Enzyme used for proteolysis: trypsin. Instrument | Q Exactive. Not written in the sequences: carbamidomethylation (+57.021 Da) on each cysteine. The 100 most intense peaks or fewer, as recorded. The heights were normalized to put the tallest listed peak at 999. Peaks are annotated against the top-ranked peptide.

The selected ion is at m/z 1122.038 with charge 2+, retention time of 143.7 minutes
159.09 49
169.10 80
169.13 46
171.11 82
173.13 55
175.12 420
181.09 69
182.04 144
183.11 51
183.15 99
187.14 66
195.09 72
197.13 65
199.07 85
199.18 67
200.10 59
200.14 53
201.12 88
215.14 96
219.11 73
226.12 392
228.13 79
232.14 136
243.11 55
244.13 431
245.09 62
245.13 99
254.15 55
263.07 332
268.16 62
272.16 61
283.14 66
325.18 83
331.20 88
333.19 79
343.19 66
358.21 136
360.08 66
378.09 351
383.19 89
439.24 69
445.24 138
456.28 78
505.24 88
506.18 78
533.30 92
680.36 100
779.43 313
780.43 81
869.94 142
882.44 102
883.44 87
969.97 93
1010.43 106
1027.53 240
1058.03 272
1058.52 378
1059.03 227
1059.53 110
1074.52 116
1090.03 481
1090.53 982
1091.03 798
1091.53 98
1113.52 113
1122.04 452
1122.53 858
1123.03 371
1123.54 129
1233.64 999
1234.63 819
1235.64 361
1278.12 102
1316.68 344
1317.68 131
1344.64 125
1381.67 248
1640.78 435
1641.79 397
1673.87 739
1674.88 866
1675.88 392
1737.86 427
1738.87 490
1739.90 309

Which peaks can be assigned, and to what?
175.12	y1
232.14	y2
333.19	y3
533.30	y5
680.36	y6
779.43	y7
1233.64	y11
1737.86	y15
263.07	b2
378.09	b3
506.18	b4
1010.43	b8
1316.68	y12-CH4SO
1673.87	y15-CH4SO
199.07	b2-CH4SO
360.08	b3-H2O
1090.03	precursor-CH4SO++
1113.52	precursor-NH3++
254.15	internal ITG-H2O
272.16	internal ITG
358.21	internal PFL
505.24	internal PFLM(+15.99)
780.43	y7 13C
1090.53	precursor-CH4SO++ 13C
1091.03	precursor-CH4SO++ 13C2
1091.53	precursor-CH4SO++ 13C3
1234.63	y11 13C
1235.64	y11 13C2
1317.68	y12-CH4SO 13C
1674.88	y15-CH4SO 13C
1675.88	y15-CH4SO 13C2
1738.87	y15 13C

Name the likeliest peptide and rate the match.
* DM(+15.99)DKPFLM(+15.99)PIEDVFSITGR [99%]

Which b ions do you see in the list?
b2, b3, b4 and b8.

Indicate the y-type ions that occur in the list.
y1, y2, y3, y5, y6, y7, y11 and y15.